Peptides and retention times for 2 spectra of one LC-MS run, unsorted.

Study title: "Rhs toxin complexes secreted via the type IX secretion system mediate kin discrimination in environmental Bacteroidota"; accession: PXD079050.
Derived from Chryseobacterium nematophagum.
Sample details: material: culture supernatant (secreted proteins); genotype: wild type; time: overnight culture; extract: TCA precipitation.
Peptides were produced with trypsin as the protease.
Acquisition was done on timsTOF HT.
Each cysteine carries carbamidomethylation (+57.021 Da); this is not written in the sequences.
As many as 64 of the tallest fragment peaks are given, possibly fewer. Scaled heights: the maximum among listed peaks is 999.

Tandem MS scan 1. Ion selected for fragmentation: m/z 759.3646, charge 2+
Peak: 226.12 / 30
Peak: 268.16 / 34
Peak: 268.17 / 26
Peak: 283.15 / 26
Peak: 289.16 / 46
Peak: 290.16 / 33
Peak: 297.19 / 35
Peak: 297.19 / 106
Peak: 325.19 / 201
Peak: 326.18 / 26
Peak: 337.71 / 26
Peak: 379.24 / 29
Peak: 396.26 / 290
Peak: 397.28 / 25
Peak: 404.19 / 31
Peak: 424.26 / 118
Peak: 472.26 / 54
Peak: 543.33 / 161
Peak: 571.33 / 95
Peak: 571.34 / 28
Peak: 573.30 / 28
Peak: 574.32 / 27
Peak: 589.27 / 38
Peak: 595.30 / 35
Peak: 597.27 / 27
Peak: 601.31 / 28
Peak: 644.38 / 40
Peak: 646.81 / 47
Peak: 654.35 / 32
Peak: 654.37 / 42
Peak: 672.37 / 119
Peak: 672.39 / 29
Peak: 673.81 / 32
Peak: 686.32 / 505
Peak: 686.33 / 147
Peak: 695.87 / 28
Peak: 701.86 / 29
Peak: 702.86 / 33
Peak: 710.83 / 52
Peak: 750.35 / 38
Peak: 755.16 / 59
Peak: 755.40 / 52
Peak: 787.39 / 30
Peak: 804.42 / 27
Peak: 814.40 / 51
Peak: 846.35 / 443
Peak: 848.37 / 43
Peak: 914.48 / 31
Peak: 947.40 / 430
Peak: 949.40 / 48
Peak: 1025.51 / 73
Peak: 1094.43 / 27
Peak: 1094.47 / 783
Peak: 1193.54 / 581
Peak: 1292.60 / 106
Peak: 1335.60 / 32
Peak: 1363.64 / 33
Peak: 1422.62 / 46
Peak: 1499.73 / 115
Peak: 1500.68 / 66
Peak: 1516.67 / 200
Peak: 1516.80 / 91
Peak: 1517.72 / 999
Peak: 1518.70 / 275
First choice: GPAVVFTCPANN(deam)NR (90%); else GPAVVFTCPANNN(deam)R (5%)
Assignments, taking the likeliest candidate: parent+ (1517.72), y9+ (1094.47), y10+ (1193.54), y6+ (686.32), y7+ (846.35), y8+ (947.40), a5+ (396.26), b4+ (325.19), a6+ (543.33), b7+ (672.37), b5+ (424.26), y11+ (1292.60), a4+ (297.19), b6+ (571.33), b8-H2O+ (814.40), y11++ (646.81), y2+ (289.16), b7-H2O+ (654.37), y5+ (589.27), parent-H2O++ (750.35), int. PAV (268.16), y12+ (1363.64), y12-NH3++ (673.81), y3+ (404.19), b3+ (226.12), y10++ (597.27)
RT (min): 31.9

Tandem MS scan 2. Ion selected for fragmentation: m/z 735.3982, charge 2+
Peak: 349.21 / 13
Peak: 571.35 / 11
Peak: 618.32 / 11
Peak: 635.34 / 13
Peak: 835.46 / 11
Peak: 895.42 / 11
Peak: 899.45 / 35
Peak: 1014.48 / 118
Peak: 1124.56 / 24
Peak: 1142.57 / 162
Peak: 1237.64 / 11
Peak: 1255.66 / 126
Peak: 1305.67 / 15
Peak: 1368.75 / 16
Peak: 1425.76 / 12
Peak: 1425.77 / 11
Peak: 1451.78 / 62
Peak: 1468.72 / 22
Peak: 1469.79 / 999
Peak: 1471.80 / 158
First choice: TLIKN(deam)YTNTATTK (99%)
Assignments: parent+ (1469.79), y10+ (1142.57), y11+ (1255.66), y9+ (1014.48), y8+ (899.45), y10-H2O+ (1124.56), y12+ (1368.75), b12-H2O+ (1305.67), y3+ (349.21), y6+ (635.34), b5+ (571.35), y6-NH3+ (618.32), y11-H2O+ (1237.64), b7+ (835.46)
RT (min): 26.0